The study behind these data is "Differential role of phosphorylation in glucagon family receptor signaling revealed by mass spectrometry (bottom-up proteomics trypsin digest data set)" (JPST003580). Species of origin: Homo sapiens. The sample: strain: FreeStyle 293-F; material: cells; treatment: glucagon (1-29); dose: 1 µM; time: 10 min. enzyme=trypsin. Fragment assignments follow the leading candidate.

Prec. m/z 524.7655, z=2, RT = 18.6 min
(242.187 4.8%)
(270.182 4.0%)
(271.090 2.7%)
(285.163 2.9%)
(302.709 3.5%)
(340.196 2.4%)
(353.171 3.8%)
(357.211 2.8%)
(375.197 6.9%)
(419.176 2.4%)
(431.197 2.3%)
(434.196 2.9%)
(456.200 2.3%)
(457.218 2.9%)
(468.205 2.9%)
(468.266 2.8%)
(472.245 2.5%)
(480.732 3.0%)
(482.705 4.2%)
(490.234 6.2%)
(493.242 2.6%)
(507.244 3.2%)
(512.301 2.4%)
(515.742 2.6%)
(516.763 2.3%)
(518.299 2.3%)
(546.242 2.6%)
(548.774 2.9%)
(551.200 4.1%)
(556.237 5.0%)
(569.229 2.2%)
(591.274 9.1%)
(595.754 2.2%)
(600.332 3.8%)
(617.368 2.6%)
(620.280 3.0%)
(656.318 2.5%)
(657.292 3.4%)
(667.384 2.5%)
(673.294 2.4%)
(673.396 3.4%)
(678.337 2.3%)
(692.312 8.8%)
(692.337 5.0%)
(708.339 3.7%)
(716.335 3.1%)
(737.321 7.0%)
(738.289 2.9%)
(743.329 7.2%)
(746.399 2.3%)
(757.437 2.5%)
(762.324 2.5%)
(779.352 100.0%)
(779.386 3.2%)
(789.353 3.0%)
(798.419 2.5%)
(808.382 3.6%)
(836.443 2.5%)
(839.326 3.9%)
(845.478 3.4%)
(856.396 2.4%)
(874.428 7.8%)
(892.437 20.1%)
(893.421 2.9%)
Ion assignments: y3 +AER 375.197, y4 +D 490.234, y5 +T 591.274, y6 +T 692.312, y7 +S 779.352, y8 +I 892.437, b2 +(cam)-VI 270.182, b3 +S 357.211, b8 874.428, y7-NH3 762.324, b6-H2O 656.318, b8-H2O 856.396, a2 242.187
Suggested sequence: (cam)-VISTTDAER
Confidence in the match: 85%
Monoisotopic mass: 1047.5197 Da | Share of listed intensity explained: 53% | Bond coverage: 7 of 8 | Source protein: Phosphoacetylglucosamine mutase (PGM3, O95394) | Protein positions: 461-469 | Protein's organism: Homo sapiens | Observed mass: 1047.516 Da